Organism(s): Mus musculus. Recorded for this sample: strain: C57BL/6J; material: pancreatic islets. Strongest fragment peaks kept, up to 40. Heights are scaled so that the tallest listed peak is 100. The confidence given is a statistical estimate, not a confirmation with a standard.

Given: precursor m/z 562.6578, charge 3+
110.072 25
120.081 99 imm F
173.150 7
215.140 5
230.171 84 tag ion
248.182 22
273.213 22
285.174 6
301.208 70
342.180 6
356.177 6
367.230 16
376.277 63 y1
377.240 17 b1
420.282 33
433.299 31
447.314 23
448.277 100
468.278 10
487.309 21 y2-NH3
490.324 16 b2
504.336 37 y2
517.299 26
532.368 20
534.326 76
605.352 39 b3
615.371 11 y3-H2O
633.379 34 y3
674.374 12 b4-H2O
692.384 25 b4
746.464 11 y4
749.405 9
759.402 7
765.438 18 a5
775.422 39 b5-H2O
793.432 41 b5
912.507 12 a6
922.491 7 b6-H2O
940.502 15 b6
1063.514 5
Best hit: [+229.1629]-FIN[+0.9840]STFLEQK[+229.1629] (almost certain, 99%)
Mods: a TMT 6/10/11-plex tag on the N-terminus, deamidation on N3 and a TMT 6/10/11-plex tag on K10
Calculated mass: 1684.9442 Da
Share of listed intensity explained: 53%
Cleavages seen: 9 of 9
From protein: Synaptic vesicle glycoprotein 2B (Sv2b, Q8BG39)
Protein's organism: Mus musculus
Measured neutral mass: 1684.952 Da
Order not fixed by the main ion series: none